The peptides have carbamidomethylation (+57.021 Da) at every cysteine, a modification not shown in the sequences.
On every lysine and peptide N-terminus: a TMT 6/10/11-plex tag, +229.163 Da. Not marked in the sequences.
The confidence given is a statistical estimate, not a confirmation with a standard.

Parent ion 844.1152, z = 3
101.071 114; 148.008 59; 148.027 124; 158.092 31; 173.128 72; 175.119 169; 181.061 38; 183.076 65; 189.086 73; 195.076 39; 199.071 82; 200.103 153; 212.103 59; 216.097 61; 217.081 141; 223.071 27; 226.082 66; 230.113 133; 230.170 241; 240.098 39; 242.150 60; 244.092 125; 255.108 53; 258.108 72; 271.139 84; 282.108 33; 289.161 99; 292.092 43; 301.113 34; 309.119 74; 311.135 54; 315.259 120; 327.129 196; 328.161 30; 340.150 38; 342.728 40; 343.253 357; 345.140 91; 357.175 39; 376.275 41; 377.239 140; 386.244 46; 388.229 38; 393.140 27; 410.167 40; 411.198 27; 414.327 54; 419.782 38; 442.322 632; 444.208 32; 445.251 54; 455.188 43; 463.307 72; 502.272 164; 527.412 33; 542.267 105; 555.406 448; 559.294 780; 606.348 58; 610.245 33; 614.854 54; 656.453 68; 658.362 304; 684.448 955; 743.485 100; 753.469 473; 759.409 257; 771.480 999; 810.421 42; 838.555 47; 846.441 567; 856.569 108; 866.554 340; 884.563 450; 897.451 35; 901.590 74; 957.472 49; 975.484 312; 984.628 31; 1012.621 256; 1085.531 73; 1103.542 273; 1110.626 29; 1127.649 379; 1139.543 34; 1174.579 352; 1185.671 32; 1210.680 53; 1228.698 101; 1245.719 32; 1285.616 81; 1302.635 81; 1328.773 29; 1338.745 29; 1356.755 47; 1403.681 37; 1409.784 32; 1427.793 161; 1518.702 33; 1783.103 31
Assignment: IVLESLQDTQAQESTVGGGVNR
Certainty: confident, 99%
PTMs: only the fixed ones; Chemical formula: C103[13C]4H181N30[15N]O39; Monoisotopic mass: 2529.3237 Da; Mass error: +0.0 ppm; Measured neutral mass: 2529.324 Da; Stretches of unproven order: none
Matched peaks:
y1 +R: 175.12
y2 +N: 289.16
y3 +V: 388.23
y4 +G: 445.25
y5 +G: 502.27
y6 +G: 559.29
y7 +V: 658.36
y8 +T: 759.41
y9 +S: 846.44
y10 +E: 975.48
y11 +Q: 1103.54
y12 +A: 1174.58
y13 +Q: 1302.64
y14 +T: 1403.68
y15 +D: 1518.70
b1 +I: 343.25
b2 +V: 442.32
b3 +L: 555.41
b4 +E: 684.45
b5 +S: 771.48
b6 +L: 884.56
b7 +Q: 1012.62
b8 +D: 1127.65
b9 +T: 1228.70
b10 +Q: 1356.76
b11 +A: 1427.79
y1-NH3: 158.09
y6-NH3: 542.27
y10-H2O: 957.47
y11-H2O: 1085.53
y13-NH3: 1285.62
b5-H2O: 753.47
b6-H2O: 866.55
b8-NH3: 1110.63
b9-H2O: 1210.68
b10-H2O: 1338.75
b11-H2O: 1409.78
a1: 315.26
a2: 414.33
a3: 527.41
a4: 656.45
a5: 743.49
a6: 856.57
a7: 984.63
int ST: 189.09
int ES-H2O: 199.07
int QA: 200.10
int TQ-H2O: 212.10
int QD-CO: 216.10
int ES: 217.08
int TQ: 230.11
int QE-H2O: 240.10
int LQ: 242.15
int QD: 244.09
int QE: 258.11
int GVN: 271.14
int QDT-H2O: 327.13
int QAQ: 328.16
int QDT: 345.14
int LQD: 357.18
int SLQD: 444.21
imm. Q: 101.07
tag ion: 230.17

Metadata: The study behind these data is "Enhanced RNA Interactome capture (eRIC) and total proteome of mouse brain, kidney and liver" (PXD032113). Origin (species): Mus musculus. Experimental condition: strain: C57BL/6J; genotype: wild type. Proteolytic enzyme: trypsin. Instrument used: Orbitrap Fusion Lumos.